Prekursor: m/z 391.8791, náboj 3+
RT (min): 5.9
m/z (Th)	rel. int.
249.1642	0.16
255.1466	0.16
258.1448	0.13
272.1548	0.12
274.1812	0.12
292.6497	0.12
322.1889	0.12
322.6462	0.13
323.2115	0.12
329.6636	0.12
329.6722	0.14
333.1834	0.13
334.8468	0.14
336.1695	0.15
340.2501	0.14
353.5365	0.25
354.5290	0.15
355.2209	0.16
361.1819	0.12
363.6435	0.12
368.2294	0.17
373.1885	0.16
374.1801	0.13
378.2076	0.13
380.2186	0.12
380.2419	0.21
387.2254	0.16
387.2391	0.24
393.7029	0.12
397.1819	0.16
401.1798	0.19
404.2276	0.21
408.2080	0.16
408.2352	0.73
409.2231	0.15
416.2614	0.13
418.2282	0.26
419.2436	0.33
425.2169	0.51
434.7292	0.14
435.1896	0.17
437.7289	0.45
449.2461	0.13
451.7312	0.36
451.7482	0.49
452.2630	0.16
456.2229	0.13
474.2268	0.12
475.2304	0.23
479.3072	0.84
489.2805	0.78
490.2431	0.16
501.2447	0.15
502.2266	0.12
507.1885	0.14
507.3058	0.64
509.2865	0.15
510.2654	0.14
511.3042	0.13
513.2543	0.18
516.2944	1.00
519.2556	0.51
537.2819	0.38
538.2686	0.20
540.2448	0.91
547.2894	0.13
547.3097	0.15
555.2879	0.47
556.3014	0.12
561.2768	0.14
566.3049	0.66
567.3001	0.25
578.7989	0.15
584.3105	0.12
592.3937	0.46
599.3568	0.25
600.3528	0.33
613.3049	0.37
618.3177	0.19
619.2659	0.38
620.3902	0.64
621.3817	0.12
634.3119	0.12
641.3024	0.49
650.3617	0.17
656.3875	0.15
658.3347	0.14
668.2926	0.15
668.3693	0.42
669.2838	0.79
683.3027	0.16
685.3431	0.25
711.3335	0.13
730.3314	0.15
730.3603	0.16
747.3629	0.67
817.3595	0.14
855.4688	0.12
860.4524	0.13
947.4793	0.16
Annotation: 419.2436 = y(3), 516.2944 = y(4), 387.2254 = y(6)^2+, 451.7482 = y(7)^2+, 353.5365 = y(8)^3+, 401.1798 = b(3), 502.2266 = b(4), 658.3347 = b(5), 329.6636 = b(5)^2+, 451.7312 = b(7)^2+, 255.1466 = y(2)-NH3, 641.3024 = b(5)-NH3, 373.1885 = a(3)
Possible peptides:
- DRETRPFPR: probable, 90%
Bonds covered: 7 of 8
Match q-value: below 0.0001
Protein match: Kinesin-like protein KIF1A (KIF1A, Q12756)
Precursor neutral mass: 1172.615 Da
Residues whose order the peaks leave open: P8-R9

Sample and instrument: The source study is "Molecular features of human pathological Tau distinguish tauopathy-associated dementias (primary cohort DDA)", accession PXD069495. This sample is of Homo sapiens origin. The sample: material: cerebral cortex; clinical group: chronic traumatic encephalopathy; extract: sarkosyl-insoluble fraction. The digest was prepared with trypsin. The instrument in this experiment was timsTOF Pro.